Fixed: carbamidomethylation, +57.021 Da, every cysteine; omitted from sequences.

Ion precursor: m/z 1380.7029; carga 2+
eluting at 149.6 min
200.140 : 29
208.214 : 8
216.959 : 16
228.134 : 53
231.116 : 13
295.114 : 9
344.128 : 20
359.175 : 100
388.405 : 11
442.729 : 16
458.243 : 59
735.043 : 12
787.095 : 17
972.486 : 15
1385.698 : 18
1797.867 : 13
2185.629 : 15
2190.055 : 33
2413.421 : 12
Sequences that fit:
* NIMVIPDMYLNAGGVTVSYFEWLK, probability 90%
PTMs: none; Formula: C129H194N28O35S2; Share of listed intensity explained: 73%; Backbone bonds with an ion: 6 of 23; Source protein: Glutamate dehydrogenase 1, mitochondrial (LOC127361278, A0A8P4K0K0); Location: 423-446; Residues whose order the peaks leave open: N1-I2, P6-A12, G13-V17, S18-K24
Ions assigned:
  200.140 a2+
  228.134 b2+
  231.116 internal MV
  344.128 internal PDM
  359.175 b3+
  458.243 b4+
  972.486 y7+
  1385.698 y12+
  2190.055 y19+

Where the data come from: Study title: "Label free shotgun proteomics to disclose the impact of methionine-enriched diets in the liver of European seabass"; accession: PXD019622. Organism of origin: Dicentrarchus labrax. Sample conditions: material: liver; time: 85 days of feeding. Peptides were generated by digestion with trypsin. The mass spectrometer was Q Exactive.